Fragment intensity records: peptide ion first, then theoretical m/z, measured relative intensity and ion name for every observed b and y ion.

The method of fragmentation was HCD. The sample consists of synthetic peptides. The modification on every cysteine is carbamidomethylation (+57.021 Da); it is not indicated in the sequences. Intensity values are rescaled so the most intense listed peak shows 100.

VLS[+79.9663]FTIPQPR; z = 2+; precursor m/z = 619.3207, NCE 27
175.119,3 [y1]
213.160,15 [b2]
272.172,12 [y2]
380.158,7 [b3]
400.230,2 [y3]
497.283,100 [y4]
569.786,4 [y9++]
610.367,21 [y5]
628.274,4 [b5]
711.415,37 [y6]
858.483,12 [y7]
1025.482,25 [y8]

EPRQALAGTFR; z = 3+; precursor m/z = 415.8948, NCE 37
175.119,44 [y1]
322.187,19 [y2]
423.235,12 [y3]
480.257,75 [y4]
510.291,2 [y9++]
511.262,9 [b4]
551.294,100 [y5]
558.817,3 [y10++]
582.299,21 [b5]
664.378,7 [y6]
695.383,3 [b6]

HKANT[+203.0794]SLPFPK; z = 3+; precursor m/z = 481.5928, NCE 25
147.113,4 [y1]
244.166,100 [y2]
244.647,4 [y4++]
266.161,60 [b2]
337.198,8 [b3]
391.234,5 [y3]
451.241,4 [b4]
488.287,50 [y4]
601.371,6 [y5]
688.403,6 [y6]

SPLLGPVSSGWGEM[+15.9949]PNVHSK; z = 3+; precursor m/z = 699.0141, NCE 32
147.113,6 [y1]
185.092,49 [b2]
234.145,29 [y2]
298.176,100 [b3]
341.188,23 [y6++]
371.204,52 [y3]
411.260,27 [b4]
414.705,6 [y7++]
468.282,20 [b5]
470.272,4 [y4]
507.737,4 [y9++]
584.315,5 [y5]
600.777,4 [y10++]
629.288,3 [y11++]
664.403,12 [b7]
681.368,99 [y6]
716.320,15 [y13++]
814.380,25 [y15++]
828.403,28 [y7]
842.891,34 [y16++]
895.488,12 [b10]
899.433,16 [y17++]
955.975,4 [y18++]
957.446,4 [y8]
1014.467,45 [y9]
1081.568,5 [b11]
1138.589,5 [b12]
1200.547,11 [y10]
1257.568,10 [y11]
1431.632,5 [y13]

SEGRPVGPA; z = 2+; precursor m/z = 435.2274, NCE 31
187.108,37 [y2]
217.082,14 [b2]
244.129,16 [y3]
342.177,2 [b7++]
390.704,1 [b8++]
430.204,12 [b4]
440.250,6 [y5]
527.257,2 [b5]
626.326,15 [b6]
653.373,100 [y7]
683.347,60 [b7]
782.416,8 [y8]

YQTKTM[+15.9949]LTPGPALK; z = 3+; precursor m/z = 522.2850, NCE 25
147.113,4 [y1]
260.197,1 [y2]
291.684,22 [y6++]
292.129,34 [b2]
342.208,4 [y7++]
385.181,5 [b6++]
393.177,2 [b3]
428.287,3 [y4]
441.723,10 [b7++]
485.308,4 [y5]
492.247,32 [b8++]
582.361,100 [y6]
586.839,5 [y11++]
637.363,81 [y12++]
683.409,7 [y7]
701.392,14 [y13++]
769.355,2 [b6]
796.493,2 [y8]
882.439,3 [b7]
983.487,3 [b8]
1044.576,2 [y10]

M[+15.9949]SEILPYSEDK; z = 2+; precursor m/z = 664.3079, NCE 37
147.113,7 [y1]
235.075,51 [b2]
262.140,18 [y2]
364.117,44 [b3]
369.669,3 [y6++]
391.182,6 [y3]
477.201,20 [b4]
478.214,36 [y4]
590.285,3 [b5]
641.278,13 [y5]
738.330,100 [y6]
851.415,25 [y7]
964.499,7 [y8]
1093.541,4 [y9]
1180.573,2 [y10]

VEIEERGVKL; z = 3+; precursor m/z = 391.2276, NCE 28
132.102,14 [y1]
229.118,35 [b2]
260.197,25 [y2]
286.698,2 [y5++]
351.219,12 [y6++]
415.740,43 [y7++]
472.282,100 [y8++]
536.803,64 [y9++]
572.388,5 [y5]
701.430,24 [y6]
813.410,26 [b7]
830.473,71 [y7]
943.557,3 [y8]

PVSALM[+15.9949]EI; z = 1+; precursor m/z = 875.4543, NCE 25
197.128,10 [b2]
284.160,12 [b3]
355.198,62 [b4]
408.180,44 [y3]
468.282,87 [b5]
521.264,33 [y4]
592.301,16 [y5]
615.317,72 [b6]
679.333,36 [y6]
744.360,100 [b7]

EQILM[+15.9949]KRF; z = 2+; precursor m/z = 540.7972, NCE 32
166.086,8 [y1]
258.108,89 [b2]
322.187,19 [y2]
355.705,14 [y5++]
371.193,18 [b3]
412.247,26 [y6++]
450.282,36 [y3]
458.258,34 [b7++]
476.276,11 [y7++]
597.318,55 [y4]
710.402,100 [y5]
823.486,92 [y6]

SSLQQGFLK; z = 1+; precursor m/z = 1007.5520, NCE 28
260.197,8 [y2]
407.265,18 [y3]
416.214,26 [b4]
464.287,100 [y4]
544.273,15 [b5]
592.345,65 [y5]
601.294,35 [b6]
720.404,48 [y6]
748.362,57 [b7]
833.488,29 [y7]
861.446,24 [b8]

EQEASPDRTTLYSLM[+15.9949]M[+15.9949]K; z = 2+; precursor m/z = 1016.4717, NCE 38
147.113,52 [y1]
258.108,62 [b2]
294.148,100 [y2]
387.151,16 [b3]
441.184,32 [y3]
554.268,11 [y4]
696.326,9 [b12++]
917.447,26 [y7]
1014.449,11 [b9]
1115.496,24 [b10]
1228.580,50 [b11]
1391.644,43 [b12]
1478.676,43 [b13]
1591.760,11 [b14]

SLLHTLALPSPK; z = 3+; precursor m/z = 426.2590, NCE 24
147.113,2 [y1]
201.123,19 [b2]
214.629,35 [y4++]
244.166,46 [y2]
271.171,4 [y5++]
276.661,1 [b5++]
331.198,11 [y3]
333.203,3 [b6++]
368.721,6 [b7++]
425.263,1 [b8++]
428.250,100 [y4]
451.266,4 [b4]
473.790,5 [b9++]
482.285,19 [y9++]
538.827,59 [y10++]
541.334,14 [y5]
552.314,9 [b5]
595.369,9 [y11++]
612.372,24 [y6]
665.398,13 [b6]
725.456,9 [y7]
736.435,77 [b7]
826.503,28 [y8]
849.519,6 [b8]